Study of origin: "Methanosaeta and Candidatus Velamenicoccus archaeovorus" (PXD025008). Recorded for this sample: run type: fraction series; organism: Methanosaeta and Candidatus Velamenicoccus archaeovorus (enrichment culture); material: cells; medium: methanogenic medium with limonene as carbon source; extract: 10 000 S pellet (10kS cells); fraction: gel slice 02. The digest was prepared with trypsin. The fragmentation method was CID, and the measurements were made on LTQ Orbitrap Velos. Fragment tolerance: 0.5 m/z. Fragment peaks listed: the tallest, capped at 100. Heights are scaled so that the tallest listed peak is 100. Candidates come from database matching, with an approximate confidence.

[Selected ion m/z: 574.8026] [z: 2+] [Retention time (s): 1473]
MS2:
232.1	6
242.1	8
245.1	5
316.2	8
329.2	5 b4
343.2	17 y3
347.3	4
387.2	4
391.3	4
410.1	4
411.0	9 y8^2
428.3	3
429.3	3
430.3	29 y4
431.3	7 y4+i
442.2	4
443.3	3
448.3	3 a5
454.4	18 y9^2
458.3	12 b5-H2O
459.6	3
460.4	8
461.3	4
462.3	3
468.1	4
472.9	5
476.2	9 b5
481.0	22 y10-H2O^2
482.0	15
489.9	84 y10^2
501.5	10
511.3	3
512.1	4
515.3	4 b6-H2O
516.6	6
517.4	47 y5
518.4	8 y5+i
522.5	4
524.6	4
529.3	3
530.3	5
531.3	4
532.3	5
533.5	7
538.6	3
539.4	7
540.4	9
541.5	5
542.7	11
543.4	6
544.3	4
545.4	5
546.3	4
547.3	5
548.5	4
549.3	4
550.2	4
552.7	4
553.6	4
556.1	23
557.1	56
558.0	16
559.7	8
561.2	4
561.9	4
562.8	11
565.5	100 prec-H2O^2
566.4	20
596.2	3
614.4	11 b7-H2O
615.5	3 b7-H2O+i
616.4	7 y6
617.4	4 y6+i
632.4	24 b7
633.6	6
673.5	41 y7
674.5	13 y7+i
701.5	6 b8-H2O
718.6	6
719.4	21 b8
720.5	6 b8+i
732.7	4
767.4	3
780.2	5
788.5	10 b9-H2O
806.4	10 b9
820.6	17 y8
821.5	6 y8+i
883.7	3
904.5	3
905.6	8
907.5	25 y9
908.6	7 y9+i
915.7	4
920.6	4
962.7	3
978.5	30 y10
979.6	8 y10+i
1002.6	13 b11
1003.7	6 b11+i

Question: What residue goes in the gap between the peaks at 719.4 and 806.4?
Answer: Observed difference: 87.0. Matching residue: serine (S). Residue mass: 87.0.

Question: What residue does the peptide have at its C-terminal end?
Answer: Lysine, K.

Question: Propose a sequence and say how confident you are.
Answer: GIASM[Oxidation]GVSSPVK
How sure: 99%
Other candidates: none

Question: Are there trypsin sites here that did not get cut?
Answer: No missed sites.

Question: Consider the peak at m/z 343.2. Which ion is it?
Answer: The identity of the m/z 343.2 peak is y3: the last 3 residues (PVK), charge 1+.

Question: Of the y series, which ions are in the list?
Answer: y3, y4, y5, y6, y7, y8, y9 and y10.

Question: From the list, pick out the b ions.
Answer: b4, b5, b7, b8, b9 and b11.